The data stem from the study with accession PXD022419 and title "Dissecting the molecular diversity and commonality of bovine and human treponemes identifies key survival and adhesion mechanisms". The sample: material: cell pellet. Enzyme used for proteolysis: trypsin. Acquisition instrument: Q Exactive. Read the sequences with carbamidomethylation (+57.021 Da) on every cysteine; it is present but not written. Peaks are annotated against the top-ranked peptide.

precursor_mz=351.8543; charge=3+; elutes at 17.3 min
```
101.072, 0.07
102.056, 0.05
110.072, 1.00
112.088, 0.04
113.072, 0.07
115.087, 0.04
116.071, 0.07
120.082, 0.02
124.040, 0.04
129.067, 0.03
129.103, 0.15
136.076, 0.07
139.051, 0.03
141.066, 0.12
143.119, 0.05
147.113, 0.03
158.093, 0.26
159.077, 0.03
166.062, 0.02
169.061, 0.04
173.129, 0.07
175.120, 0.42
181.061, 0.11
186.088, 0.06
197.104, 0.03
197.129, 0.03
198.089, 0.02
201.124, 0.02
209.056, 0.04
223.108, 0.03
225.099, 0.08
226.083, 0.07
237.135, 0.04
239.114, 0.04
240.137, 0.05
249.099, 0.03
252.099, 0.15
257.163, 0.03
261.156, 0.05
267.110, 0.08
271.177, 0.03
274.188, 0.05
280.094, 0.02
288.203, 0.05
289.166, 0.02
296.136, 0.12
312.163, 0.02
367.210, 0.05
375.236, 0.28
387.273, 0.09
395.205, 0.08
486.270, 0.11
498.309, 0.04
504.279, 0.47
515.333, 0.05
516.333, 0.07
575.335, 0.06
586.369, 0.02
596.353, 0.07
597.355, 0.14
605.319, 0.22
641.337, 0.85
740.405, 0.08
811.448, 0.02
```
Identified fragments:
m/z 110.072: immonium H
m/z 641.337: y5
m/z 504.279: y4
m/z 175.120: y1
m/z 375.236: y3
m/z 158.093: y1-NH3
m/z 296.136: b3-H2O
m/z 486.270: y4-H2O
m/z 225.099: b2-H2O
m/z 740.405: y6
m/z 267.110: HE internal
m/z 395.205: b4-H2O
m/z 101.072: a1
m/z 173.129: SI-CO internal
m/z 226.083: b2-NH3
m/z 186.088: NA internal
m/z 102.056: immonium E
m/z 288.203: y2
m/z 239.114: HE-CO internal
m/z 237.135: VH internal
m/z 112.088: immonium R-NH3
m/z 271.177: y2-NH3
m/z 249.099: HE-H2O internal
m/z 201.124: SI internal
m/z 312.163: y5-H2O++
m/z 811.448: y7
Assignment: QNAVHESIR
Match confidence: near certain, 99%
PTMs: none
Chemical formula: C43H72N16O15
Intensity explained: 67%
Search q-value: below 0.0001
Protein match: ABC transporter permease (FUT82_05585, A0A0B7H1P9)
Neutral mass: 1052.541 Da
Residues the ladder does not order: Q1-N2